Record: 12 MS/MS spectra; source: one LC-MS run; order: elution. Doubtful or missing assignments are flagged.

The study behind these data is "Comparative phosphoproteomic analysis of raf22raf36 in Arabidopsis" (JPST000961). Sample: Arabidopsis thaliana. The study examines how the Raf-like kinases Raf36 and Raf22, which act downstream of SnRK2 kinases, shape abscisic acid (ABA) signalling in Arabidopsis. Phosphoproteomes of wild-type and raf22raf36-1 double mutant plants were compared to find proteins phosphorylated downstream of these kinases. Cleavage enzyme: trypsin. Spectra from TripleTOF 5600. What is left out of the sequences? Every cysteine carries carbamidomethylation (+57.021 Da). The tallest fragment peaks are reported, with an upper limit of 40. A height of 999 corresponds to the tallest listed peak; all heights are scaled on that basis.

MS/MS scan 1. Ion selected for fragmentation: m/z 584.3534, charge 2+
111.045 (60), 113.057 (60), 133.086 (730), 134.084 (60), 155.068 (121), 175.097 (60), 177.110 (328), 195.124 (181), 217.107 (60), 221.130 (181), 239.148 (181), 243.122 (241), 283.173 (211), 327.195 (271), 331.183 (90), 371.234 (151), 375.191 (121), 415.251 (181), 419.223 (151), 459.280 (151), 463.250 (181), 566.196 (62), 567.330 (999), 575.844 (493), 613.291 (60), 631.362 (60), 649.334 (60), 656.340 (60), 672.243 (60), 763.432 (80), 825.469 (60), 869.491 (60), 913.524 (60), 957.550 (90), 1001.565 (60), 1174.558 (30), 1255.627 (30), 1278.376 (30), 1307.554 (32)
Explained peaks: none made
Candidates: unidentified

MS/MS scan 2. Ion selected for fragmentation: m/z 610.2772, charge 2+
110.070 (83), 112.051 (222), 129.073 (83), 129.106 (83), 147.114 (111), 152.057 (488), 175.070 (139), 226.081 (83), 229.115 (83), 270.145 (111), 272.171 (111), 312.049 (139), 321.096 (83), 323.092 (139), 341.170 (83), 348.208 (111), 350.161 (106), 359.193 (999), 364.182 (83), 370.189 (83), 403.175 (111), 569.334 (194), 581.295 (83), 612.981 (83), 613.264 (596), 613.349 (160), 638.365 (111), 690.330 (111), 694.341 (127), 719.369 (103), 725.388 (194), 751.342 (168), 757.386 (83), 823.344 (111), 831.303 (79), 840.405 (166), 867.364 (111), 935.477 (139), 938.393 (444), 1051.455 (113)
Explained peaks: none made
Candidates: unassigned

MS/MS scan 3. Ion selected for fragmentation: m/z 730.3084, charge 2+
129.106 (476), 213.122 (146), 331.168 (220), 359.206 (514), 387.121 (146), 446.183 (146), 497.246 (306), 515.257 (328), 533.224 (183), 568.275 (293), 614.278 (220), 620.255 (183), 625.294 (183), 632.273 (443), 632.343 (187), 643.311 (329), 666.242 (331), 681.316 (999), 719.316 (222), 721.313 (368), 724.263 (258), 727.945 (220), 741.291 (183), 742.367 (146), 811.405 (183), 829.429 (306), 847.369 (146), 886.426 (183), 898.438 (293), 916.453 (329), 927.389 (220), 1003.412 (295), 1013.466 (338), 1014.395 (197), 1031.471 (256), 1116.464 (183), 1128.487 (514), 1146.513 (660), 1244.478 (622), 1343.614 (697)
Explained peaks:
359.206	y3
446.183	b4
515.257	y5-98
533.224	b5
620.255	b6
643.311	y6-98
681.316	prec-98^2+
719.316	b7
721.313	prec-18^2+
724.263	y6-17
741.291	y6
829.429	y8-98
847.369	b8
916.453	y9-98
927.389	y8
1031.471	y10-98
1146.513	y11-98
1244.478	y11
Candidates:
1. SKDDSSVQSS(+79.97)PSR (confidence 0.95)

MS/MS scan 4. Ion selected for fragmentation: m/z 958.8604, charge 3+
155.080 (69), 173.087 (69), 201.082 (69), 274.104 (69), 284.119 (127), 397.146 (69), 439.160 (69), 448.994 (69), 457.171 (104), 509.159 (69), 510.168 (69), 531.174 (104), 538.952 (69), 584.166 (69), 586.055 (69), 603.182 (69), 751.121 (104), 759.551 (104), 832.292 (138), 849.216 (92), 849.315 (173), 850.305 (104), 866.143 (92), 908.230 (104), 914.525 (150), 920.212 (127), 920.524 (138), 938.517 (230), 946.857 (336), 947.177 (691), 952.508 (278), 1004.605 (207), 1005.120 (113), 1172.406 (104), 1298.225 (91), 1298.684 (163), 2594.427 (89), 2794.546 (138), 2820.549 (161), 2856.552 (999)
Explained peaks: none made
Candidates: no reliable match

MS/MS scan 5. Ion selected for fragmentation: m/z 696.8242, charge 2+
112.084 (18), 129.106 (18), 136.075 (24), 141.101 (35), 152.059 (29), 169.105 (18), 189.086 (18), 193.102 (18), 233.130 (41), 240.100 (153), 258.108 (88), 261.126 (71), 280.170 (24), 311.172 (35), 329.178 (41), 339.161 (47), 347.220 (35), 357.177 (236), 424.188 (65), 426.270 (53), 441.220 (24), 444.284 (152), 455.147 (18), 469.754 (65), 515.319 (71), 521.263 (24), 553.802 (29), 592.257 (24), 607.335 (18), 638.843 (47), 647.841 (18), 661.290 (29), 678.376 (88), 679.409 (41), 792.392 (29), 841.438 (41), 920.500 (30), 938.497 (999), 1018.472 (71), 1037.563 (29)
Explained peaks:
136.075	immonium Y
189.086	b2
258.108	b3-98
357.177	b4-98
424.188	int PYY
426.270	y4-18
444.284	y4
455.147	b4
469.754	y8^2+
515.319	y5
553.802	y10-98^2+
647.841	prec-98^2+
678.376	y6
841.438	y7
920.500	y8-18
938.497	y8
1037.563	y9
Candidates:
1. STS(+79.97)VPYYAPSIK (confidence 0.90)

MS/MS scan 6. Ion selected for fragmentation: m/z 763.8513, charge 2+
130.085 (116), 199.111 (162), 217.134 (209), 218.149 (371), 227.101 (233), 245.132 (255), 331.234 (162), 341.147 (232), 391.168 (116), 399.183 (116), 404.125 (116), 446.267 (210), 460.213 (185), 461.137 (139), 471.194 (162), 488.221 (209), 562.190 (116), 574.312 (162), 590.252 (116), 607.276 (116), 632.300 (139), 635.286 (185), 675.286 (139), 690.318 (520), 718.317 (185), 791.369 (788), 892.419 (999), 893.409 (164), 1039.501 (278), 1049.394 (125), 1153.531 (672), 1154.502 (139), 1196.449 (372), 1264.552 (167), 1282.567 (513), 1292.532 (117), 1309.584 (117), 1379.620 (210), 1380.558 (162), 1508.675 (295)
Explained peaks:
130.085	y1-17
217.134	a2
218.149	y2
227.101	int PE
245.132	b2
331.234	y3
341.147	int PEN
404.125	int CQD
446.267	y4
471.194	b4-17
488.221	b4
574.312	y5
635.286	b5
690.318	y12^2+
718.317	b6-18
791.369	y7
892.419	y8
1039.501	y9
1153.531	y10
1196.449	b10
1264.552	y11-18
1282.567	y11
1292.532	b11-17
1379.620	y12
Candidates:
1. FPENFTGCQDLAK (confidence 0.99)

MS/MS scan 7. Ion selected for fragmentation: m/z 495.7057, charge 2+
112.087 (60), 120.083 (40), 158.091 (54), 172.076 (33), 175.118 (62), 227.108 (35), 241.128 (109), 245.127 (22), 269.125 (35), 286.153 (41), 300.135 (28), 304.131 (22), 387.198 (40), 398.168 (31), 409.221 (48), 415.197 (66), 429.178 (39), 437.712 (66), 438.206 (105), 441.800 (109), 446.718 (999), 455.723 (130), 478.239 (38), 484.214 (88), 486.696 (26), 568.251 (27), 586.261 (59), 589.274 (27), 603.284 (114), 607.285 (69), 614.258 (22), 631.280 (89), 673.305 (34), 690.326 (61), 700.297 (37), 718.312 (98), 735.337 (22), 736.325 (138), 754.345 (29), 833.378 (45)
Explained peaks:
112.087	immonium R-17
120.083	immonium F
158.091	y1-17
175.118	y1
245.127	y2-17
269.125	b2-17
286.153	b2
387.198	a3
398.168	b3-17
409.221	y3
415.197	b3
446.718	prec-98^2+
478.239	y4-98
484.214	b4-98
486.696	prec-18^2+
607.285	y5-98
631.280	b5-98
718.312	b6-98
736.325	y6-98
Candidates:
1. REES(+79.97)FSR (confidence 0.99)

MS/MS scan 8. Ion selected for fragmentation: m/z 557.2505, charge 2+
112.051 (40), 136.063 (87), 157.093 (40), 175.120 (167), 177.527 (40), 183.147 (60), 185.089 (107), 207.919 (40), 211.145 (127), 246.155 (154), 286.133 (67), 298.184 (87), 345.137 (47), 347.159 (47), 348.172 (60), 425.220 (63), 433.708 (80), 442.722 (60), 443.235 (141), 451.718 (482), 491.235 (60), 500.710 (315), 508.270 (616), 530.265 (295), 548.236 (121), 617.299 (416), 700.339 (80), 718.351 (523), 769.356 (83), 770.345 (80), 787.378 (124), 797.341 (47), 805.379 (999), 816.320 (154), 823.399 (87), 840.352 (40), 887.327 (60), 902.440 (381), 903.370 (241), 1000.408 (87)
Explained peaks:
175.120	y1
183.147	a2
211.145	b2
246.155	y2
443.235	y4-98
451.718	y9-98^2+
500.710	y9^2+
508.270	prec-98^2+
530.265	y5-98
548.236	prec-18^2+
617.299	y6-98
718.351	y7-98
805.379	y8-98
816.320	y7
902.440	y9-98
903.370	y8
1000.408	y9
Candidates:
1. IPSTSSQS(+79.97)AR (confidence 0.75)
2. IPSTSS(+79.97)QSAR (confidence 0.25)

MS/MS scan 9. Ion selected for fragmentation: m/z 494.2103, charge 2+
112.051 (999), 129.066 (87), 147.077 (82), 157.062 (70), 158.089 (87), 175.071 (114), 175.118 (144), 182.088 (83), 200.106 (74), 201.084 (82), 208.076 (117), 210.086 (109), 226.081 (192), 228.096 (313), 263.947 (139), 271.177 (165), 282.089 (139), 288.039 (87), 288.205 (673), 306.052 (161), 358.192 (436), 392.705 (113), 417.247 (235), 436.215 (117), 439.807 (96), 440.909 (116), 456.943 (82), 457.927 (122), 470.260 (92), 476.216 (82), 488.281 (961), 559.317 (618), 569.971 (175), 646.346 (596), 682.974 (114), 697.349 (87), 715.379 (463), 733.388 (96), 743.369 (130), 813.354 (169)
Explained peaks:
147.077	a2
157.062	b2-18
158.089	y1-17
175.071	b2
175.118	y1
271.177	y2-17
288.205	y2
358.192	y7-98^2+
417.247	y3
488.281	y4
559.317	y5
646.346	y6
715.379	y7-98
813.354	y7
Candidates:
1. SSS(+79.97)SAAEIR (confidence 0.90)
2. SSSS(+79.97)AAEIR (confidence 0.05)

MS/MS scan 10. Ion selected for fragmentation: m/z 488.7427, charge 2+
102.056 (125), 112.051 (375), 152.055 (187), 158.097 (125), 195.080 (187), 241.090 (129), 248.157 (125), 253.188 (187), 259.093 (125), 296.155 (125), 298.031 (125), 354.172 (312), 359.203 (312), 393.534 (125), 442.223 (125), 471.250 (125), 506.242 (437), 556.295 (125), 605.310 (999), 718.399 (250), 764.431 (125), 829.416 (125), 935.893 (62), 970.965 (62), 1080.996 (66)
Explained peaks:
102.056	a1
248.157	y2
259.093	b2
354.172	b3-18
471.250	b4
506.242	y4
605.310	y5
718.399	y6
829.416	y7-18
Candidates:
1. EEIVEETK (confidence 0.55)
2. other (confidence 0.45)

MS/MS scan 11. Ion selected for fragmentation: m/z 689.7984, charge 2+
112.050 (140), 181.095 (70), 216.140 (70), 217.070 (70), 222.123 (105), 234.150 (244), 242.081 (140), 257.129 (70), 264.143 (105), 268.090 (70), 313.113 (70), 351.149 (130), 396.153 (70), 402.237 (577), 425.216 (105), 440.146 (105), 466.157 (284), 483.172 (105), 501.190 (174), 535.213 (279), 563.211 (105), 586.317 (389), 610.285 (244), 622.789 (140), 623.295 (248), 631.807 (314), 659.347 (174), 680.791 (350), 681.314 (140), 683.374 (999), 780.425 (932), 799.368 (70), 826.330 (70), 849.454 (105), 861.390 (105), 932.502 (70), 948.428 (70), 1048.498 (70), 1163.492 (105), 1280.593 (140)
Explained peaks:
313.113	b3-18
402.237	y4
501.190	b5-98
586.317	y6
680.791	prec-18^2+
683.374	y7
780.425	y8
849.454	y9-98
1163.492	y11
Candidates:
1. QSDTS(+79.97)PPPSPASK (confidence 0.90)
2. QSDT(+79.97)SPPPSPASK (confidence 0.05)

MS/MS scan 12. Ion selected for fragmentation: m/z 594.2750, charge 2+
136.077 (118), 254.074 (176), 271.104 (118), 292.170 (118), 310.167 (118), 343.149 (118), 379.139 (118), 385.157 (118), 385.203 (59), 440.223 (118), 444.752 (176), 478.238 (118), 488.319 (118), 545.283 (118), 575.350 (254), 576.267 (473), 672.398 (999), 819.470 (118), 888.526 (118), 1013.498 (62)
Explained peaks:
271.104	b3-98
444.752	y8-98^2+
488.319	y4
545.283	prec-98^2+
575.350	y5
672.398	y6
819.470	y7
Candidates:
1. SNS(+79.97)FPSSILR (confidence 0.75)
2. S(+79.97)NSFPSSILR (confidence 0.15)